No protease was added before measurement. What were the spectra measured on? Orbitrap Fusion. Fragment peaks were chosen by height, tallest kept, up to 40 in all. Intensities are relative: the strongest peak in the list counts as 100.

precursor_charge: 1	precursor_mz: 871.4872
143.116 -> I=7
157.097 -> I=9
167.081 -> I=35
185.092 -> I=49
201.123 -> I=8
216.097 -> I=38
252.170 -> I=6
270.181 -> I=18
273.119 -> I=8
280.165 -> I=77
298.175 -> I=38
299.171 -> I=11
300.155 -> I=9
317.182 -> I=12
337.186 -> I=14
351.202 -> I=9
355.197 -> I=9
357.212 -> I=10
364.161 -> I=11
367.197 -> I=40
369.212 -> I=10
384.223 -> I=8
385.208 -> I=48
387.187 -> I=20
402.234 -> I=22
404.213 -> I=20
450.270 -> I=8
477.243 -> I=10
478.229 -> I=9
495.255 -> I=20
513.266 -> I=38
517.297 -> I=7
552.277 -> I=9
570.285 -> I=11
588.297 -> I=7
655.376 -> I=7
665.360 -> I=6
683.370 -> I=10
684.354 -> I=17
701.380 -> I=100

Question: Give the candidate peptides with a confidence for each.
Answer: AVPSISQGL
Estimated confidence: 99%
Not ruled out: none

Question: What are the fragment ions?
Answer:
y7: 701.380
int. PSI-H2O: 280.165
int. PSIS: 385.208
int. PSI: 298.175
int. PSISQ: 513.266
y4: 404.213
y4-NH3: 387.187
y7-NH3: 684.354
b4-H2O: 337.186
y3: 317.182
y3-H2O: 299.171
int. PSISQG: 570.285
b7: 683.370
b4: 355.197
int. SQG: 273.119
b5-H2O: 450.270
y5: 517.297
a2: 143.116
a7: 655.376
b7-H2O: 665.360

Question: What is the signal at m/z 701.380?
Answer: It is y7 at m/z 701.380: the last 7 residues (PSISQGL), charge 1+.